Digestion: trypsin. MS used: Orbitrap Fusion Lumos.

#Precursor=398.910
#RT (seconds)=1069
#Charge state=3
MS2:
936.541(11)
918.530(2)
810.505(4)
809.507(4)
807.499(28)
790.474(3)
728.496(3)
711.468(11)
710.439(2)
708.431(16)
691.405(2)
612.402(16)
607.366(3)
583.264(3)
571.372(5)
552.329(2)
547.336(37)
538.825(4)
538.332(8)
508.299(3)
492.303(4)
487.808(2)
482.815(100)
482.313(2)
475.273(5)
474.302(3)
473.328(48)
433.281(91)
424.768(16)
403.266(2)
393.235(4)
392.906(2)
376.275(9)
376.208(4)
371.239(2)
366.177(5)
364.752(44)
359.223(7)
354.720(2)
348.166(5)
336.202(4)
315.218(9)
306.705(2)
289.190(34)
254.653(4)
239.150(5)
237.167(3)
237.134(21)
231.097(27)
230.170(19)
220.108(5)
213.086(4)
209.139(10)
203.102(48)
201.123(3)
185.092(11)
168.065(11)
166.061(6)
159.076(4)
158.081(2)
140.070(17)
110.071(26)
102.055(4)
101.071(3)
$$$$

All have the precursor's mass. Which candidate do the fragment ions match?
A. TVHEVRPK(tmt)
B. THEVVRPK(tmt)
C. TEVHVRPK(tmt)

C - TEVHVRPK(tmt). Series b and y, matched ions: 8 for A, 7 for B and 10 for C.

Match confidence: firm
Ions assigned:
* 376.275 = y1 +K(tmt)
* 473.328 = y2 +P
* 237.167 = y2 2+
* 315.218 = y3 2+ +R
* 728.496 = y4 +V
* 364.752 = y4 2+
* 433.281 = y5 2+ +H
* 289.190 = y5 3+
* 482.815 = y6 2+ +V
* 547.336 = y7 2+ +E
* 231.097 = b2 +TE
* 612.402 = y3-NH3
* 306.705 = y3-NH3 2+
* 711.468 = y4-NH3
* 424.768 = y5-NH3 2+
* 474.302 = y6-NH3 2+
* 538.332 = y7-H2O 2+
* 538.825 = y7-NH3 2+
* 213.086 = b2-H2O
* 203.102 = a2
* 392.906 = precursor-H2O 3+
* 393.235 = precursor-NH3 3+
* 209.139 = internal-VH-CO
* 237.134 = internal-VH
* 336.202 = internal-VHV
* 348.166 = internal-EVH-H2O
* 366.177 = internal-EVH
* 492.303 = internal-VHVR
* 102.055 = immonium E
* 110.071 = immonium H
* 230.170 = cleaved tag